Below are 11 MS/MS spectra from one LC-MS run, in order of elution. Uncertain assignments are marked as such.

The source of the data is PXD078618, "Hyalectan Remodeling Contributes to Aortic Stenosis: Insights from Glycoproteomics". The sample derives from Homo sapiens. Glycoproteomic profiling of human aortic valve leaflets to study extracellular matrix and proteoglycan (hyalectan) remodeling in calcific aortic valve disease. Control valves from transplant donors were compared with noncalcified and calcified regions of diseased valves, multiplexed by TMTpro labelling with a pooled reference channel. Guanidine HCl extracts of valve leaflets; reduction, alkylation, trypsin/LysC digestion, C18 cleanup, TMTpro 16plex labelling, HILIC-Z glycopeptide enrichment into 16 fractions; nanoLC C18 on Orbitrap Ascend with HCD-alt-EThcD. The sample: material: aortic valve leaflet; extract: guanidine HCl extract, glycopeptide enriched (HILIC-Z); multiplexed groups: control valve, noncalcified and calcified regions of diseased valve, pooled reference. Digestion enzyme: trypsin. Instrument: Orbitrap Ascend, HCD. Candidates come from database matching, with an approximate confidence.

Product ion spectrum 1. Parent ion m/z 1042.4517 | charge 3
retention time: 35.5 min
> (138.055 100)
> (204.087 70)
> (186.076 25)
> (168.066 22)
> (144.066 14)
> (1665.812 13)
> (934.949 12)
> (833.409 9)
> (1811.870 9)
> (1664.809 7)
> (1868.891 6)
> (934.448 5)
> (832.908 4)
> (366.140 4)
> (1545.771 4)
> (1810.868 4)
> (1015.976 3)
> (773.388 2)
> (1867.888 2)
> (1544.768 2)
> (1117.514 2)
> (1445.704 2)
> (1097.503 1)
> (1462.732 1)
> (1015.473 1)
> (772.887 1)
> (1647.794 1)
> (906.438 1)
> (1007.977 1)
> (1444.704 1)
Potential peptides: unidentified
Precursor neutral mass: 3124.333 Da

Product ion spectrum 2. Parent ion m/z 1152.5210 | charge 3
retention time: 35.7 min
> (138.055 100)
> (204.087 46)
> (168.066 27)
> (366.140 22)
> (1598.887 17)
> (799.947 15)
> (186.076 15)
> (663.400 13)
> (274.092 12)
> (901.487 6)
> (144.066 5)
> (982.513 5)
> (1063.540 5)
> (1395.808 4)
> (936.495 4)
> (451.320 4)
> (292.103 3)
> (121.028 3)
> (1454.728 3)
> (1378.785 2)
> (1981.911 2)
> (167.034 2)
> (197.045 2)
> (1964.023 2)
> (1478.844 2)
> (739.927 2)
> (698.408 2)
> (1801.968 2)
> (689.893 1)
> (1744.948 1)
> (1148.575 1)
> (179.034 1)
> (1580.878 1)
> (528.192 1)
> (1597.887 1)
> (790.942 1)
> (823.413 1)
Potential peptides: {"[TMTpro]-N[Glycan:HexNAc4Hex5Fuc1NeuAc1]NSIPDK[TMTpro]": "90%"}
Mods: a TMTpro tag on the N-terminus, an N-glycan of composition HexNAc4Hex5Fuc1NeuAc1 on N1 and a TMTpro tag on K7
Calculated monoisotopic mass: 3454.5364 Da
Precursor neutral mass: 3454.541 Da
Interpreted peaks:
- 138.055: HexNAc fragment oxonium
- 204.087: HexNAc oxonium
- 168.066: HexNAc-2H2O oxonium
- 366.140: HexHexNAc oxonium
- 1598.887: Y1
- 799.947: Y1++
- 186.076: HexNAc-H2O oxonium
- 663.400: y3
- 274.092: NeuAc-H2O oxonium
- 901.487: Y2++
- 144.066: HexNAc fragment oxonium
- 982.513: Y3++
- 1063.540: Y4++
- 1395.808: Y0
- 451.320: y1
- 292.103: NeuAc oxonium
- 1964.023: Y3
- 698.408: Y0++
- 1801.968: Y2
- 1744.948: Y1+Fuc
- 528.192: Hex2HexNAc oxonium

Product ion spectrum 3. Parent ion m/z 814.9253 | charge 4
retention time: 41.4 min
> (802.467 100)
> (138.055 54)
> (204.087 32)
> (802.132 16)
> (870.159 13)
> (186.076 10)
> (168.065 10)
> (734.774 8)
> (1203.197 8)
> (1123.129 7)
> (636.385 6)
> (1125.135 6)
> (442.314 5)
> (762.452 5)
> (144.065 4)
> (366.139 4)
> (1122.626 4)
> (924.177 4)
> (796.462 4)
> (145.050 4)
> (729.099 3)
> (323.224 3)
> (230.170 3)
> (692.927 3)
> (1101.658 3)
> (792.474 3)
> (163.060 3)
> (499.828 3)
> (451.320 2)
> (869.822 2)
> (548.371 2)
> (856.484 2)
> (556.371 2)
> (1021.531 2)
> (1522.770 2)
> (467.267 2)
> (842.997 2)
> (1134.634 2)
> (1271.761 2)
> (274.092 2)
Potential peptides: {"[TMTpro]-N[Glycan:HexNAc2Hex4]VTAQIC[Carbamidomethyl]IDK[TMTpro]K[TMTpro]": "90%"}
Mods: a TMTpro tag on the N-terminus, an N-glycan of composition HexNAc2Hex4 on N1, carbamidomethylation on C7, a TMTpro tag on K10 and a TMTpro tag on K11
Calculated monoisotopic mass: 3255.6724 Da
Precursor neutral mass: 3255.672 Da
Interpreted peaks:
- 802.467: Y1+++
- 138.055: HexNAc fragment oxonium
- 204.087: HexNAc oxonium
- 870.159: Y2+++
- 186.076: HexNAc-H2O oxonium
- 168.065: HexNAc-2H2O oxonium
- 734.774: Y0+++
- 1203.197: Y1++
- 636.385: y5++
- 442.314: y2++
- 144.065: HexNAc fragment oxonium
- 366.139: HexHexNAc oxonium
- 924.177: Y3+++
- 692.927: y6++
- 1101.658: Y0++
- 792.474: y8++
- 499.828: y3++
- 451.320: y1
- 556.371: y4++
- 842.997: y9++
- 1271.761: y5

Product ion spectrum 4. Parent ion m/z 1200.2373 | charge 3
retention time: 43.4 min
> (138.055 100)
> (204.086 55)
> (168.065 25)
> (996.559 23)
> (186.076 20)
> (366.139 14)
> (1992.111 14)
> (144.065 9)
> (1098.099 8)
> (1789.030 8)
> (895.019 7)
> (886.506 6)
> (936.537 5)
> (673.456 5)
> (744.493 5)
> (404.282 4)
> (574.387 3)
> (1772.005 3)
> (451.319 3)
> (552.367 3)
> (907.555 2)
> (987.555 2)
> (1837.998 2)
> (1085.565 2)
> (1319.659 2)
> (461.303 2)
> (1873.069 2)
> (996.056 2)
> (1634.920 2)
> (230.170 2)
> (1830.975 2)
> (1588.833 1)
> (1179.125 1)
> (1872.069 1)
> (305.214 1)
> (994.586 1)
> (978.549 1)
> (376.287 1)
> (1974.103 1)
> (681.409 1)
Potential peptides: {"[TMTpro]-VGLVAYSNETK[TMTpro] with an N-glycan of about 1810 Da, composition not settled": "90%"}
Precursor neutral mass: 3597.690 Da
Interpreted peaks:
- 138.055: HexNAc fragment oxonium
- 204.086: HexNAc oxonium
- 168.065: HexNAc-2H2O oxonium
- 996.559: Y1++
- 186.076: HexNAc-H2O oxonium
- 366.139: HexHexNAc oxonium
- 1992.111: Y1
- 144.065: HexNAc fragment oxonium
- 1098.099: Y2++
- 1789.030: Y0
- 895.019: Y0++
- 673.456: b4
- 744.493: b5
- 404.282: b1
- 574.387: b3
- 451.319: y1
- 552.367: y2
- 907.555: b6
- 461.303: b2
- 1179.125: Y3++
- 305.214: tag ion
- 994.586: b7
- 376.287: a1
- 681.409: y3

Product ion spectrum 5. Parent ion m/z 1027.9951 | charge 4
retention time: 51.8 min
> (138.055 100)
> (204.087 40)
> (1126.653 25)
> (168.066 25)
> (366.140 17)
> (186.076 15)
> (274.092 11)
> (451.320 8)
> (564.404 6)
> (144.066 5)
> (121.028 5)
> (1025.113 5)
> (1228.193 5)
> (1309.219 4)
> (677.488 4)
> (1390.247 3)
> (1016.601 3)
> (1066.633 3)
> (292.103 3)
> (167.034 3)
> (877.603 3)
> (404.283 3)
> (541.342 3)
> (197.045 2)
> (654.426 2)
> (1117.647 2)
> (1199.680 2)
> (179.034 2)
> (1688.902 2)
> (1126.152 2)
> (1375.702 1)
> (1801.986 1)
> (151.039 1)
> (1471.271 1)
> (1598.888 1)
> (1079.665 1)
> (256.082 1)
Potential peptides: {"[TMTpro]-VHIN[Glycan:HexNAc4Hex5Fuc1NeuAc1]TTSDSILLK[TMTpro]": "90%"}
Mods: a TMTpro tag on the N-terminus, an N-glycan of composition HexNAc4Hex5Fuc1NeuAc1 on N4 and a TMTpro tag on K13
Calculated monoisotopic mass: 4107.9476 Da
Precursor neutral mass: 4107.951 Da
Interpreted peaks:
- 138.055: HexNAc fragment oxonium
- 204.087: HexNAc oxonium
- 1126.653: Y1++
- 168.066: HexNAc-2H2O oxonium
- 366.140: HexHexNAc oxonium
- 186.076: HexNAc-H2O oxonium
- 274.092: NeuAc-H2O oxonium
- 451.320: y1
- 564.404: y2
- 144.066: HexNAc fragment oxonium
- 1025.113: Y0++
- 1228.193: Y2++
- 1309.219: Y3++
- 677.488: y3
- 1390.247: Y4++
- 292.103: NeuAc oxonium
- 877.603: y5
- 404.283: b1
- 541.342: b2
- 654.426: b3
- 1199.680: Y1+Fuc++
- 1471.271: Y5++
- 1079.665: y7

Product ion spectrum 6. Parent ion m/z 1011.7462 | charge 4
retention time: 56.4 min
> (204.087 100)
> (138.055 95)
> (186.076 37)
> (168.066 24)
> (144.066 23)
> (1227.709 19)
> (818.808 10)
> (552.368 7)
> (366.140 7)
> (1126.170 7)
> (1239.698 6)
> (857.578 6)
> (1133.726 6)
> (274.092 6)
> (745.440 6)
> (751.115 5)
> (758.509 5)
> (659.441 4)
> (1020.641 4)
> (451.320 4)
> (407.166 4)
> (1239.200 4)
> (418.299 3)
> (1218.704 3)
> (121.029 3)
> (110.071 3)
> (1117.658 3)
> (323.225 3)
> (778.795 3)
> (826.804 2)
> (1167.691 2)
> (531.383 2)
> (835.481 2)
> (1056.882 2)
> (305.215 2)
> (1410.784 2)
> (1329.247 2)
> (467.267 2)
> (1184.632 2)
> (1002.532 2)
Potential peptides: unknown
Precursor neutral mass: 4042.956 Da

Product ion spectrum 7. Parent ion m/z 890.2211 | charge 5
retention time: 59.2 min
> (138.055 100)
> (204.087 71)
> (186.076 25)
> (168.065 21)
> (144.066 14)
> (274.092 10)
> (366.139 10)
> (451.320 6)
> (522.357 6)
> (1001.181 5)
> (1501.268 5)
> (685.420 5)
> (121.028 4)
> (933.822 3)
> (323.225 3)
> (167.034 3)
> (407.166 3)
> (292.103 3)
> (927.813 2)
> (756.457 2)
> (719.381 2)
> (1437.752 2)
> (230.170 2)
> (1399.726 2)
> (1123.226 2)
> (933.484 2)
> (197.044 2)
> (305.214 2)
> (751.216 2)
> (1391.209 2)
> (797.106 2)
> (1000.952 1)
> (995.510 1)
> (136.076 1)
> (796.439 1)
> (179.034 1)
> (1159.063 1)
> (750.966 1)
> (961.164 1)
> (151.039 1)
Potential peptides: {"[TMTpro]-YELRVDLEDFENNTAYAK[TMTpro] with an N-glycan of about 1648 Da, composition not settled, taking the precursor as the M+1 isotope peak": "90%"}
Precursor neutral mass: 4446.069 Da
Interpreted peaks:
- 138.055: HexNAc fragment oxonium
- 204.087: HexNAc oxonium
- 186.076: HexNAc-H2O oxonium
- 168.065: HexNAc-2H2O oxonium
- 144.066: HexNAc fragment oxonium
- 366.139: HexHexNAc oxonium
- 451.320: y1
- 522.357: y2
- 1001.181: Y1+++
- 1501.268: Y1++
- 685.420: y3
- 933.822: Y0+++ iso1
- 756.457: y4
- 719.381: b9++
- 1437.752: b9
- 1399.726: Y0++
- 933.484: Y0+++
- 305.214: tag ion
- 136.076: imm Y

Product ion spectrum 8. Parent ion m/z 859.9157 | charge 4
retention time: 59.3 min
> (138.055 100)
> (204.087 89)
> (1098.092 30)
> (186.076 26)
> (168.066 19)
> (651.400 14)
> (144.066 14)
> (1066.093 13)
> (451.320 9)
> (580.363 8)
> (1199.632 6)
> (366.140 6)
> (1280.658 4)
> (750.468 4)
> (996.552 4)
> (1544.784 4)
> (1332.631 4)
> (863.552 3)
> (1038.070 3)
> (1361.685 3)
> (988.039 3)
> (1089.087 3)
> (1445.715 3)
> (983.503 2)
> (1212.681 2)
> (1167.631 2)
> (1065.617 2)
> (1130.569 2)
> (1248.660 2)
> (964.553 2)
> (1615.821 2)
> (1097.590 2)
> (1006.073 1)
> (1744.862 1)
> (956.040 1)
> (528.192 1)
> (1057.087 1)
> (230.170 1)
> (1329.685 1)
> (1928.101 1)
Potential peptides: {"[TMTpro]-N[Glycan:HexNAc4Hex3Fuc1]M[Oxidation]TLFSDLVAEK[TMTpro]": "90%"}
Mods: a TMTpro tag on the N-terminus, an N-glycan of composition HexNAc4Hex3Fuc1 on N1, oxidation on M2 and a TMTpro tag on K12
Calculated monoisotopic mass: 3435.6233 Da
Precursor neutral mass: 3435.634 Da
Interpreted peaks:
- 138.055: HexNAc fragment oxonium
- 204.087: HexNAc oxonium
- 1098.092: Y1++
- 186.076: HexNAc-H2O oxonium
- 168.066: HexNAc-2H2O oxonium
- 651.400: y3
- 144.066: HexNAc fragment oxonium
- 451.320: y1
- 580.363: y2
- 1199.632: Y2++
- 366.140: HexHexNAc oxonium
- 1280.658: Y3++
- 750.468: y4
- 996.552: Y0++
- 863.552: y5
- 1361.685: Y4++
- 1212.681: y8
- 1065.617: y7
- 528.192: Hex2HexNAc oxonium

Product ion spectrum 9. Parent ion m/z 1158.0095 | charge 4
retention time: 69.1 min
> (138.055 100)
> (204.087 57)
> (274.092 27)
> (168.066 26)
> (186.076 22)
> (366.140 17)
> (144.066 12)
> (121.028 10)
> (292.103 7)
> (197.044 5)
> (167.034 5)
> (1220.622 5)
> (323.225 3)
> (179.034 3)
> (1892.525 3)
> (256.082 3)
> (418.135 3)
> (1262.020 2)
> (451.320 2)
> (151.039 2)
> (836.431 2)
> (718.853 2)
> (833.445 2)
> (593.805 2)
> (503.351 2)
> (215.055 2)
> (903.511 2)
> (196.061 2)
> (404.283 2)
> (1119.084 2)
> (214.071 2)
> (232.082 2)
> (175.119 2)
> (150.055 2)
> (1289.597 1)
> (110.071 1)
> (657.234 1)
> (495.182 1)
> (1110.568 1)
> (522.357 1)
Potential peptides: {"[TMTpro]-VDLEDFENNTAYAK[TMTpro], glycosylated (about 2392 Da of glycan, composition uncertain)": "90%"}
Precursor neutral mass: 4628.009 Da
Interpreted peaks:
- 138.055: HexNAc fragment oxonium
- 204.087: HexNAc oxonium
- 274.092: NeuAc-H2O oxonium
- 168.066: HexNAc-2H2O oxonium
- 186.076: HexNAc-H2O oxonium
- 366.140: HexHexNAc oxonium
- 144.066: HexNAc fragment oxonium
- 292.103: NeuAc oxonium
- 1220.622: Y1++
- 451.320: y1
- 404.283: b1
- 1119.084: Y0++
- 657.234: HexHexNAcNeuAc oxonium
- 522.357: y2

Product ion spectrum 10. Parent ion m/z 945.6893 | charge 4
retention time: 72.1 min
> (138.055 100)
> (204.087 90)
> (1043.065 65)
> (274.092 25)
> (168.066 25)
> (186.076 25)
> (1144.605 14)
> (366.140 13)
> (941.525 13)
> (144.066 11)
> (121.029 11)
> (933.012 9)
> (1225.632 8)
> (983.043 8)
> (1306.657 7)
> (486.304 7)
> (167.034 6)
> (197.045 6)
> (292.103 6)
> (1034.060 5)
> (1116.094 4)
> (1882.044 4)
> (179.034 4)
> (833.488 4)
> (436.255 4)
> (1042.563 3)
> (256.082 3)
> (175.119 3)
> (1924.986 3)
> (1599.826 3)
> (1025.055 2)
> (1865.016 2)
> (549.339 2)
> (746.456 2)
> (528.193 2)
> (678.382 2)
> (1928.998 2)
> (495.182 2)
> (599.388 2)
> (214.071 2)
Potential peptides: {"[TMTpro]-MIEN[Glycan:HexNAc4Hex4Fuc1NeuAc1]GSLSFLPTLR": "90%"}
Mods: a TMTpro tag on the N-terminus and an N-glycan of composition HexNAc4Hex4Fuc1NeuAc1 on N4
Calculated monoisotopic mass: 3778.7176 Da
Precursor neutral mass: 3778.728 Da
Interpreted peaks:
- 138.055: HexNAc fragment oxonium
- 204.087: HexNAc oxonium
- 1043.065: Y1++
- 274.092: NeuAc-H2O oxonium
- 168.066: HexNAc-2H2O oxonium
- 186.076: HexNAc-H2O oxonium
- 1144.605: Y2++
- 366.140: HexHexNAc oxonium
- 941.525: Y0++
- 144.066: HexNAc fragment oxonium
- 1225.632: Y3++
- 1306.657: Y4++
- 486.304: y4
- 292.103: NeuAc oxonium
- 1116.094: Y1+Fuc++
- 1882.044: Y0
- 833.488: y7
- 436.255: b1
- 175.119: y1
- 549.339: b2
- 746.456: y6
- 528.193: Hex2HexNAc oxonium
- 678.382: b3
- 599.388: y5

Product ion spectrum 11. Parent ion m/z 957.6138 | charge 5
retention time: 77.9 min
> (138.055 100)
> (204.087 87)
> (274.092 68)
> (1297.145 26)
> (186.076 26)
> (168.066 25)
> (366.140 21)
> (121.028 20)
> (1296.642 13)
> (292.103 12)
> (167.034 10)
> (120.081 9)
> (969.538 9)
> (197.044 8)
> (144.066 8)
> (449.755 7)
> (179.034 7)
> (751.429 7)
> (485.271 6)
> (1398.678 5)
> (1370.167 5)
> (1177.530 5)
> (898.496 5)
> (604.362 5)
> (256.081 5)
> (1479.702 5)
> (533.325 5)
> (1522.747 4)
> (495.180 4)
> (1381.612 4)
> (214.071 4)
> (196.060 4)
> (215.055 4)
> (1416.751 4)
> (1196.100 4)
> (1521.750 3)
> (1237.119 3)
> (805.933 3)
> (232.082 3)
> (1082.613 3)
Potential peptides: unassigned
Precursor neutral mass: 4783.033 Da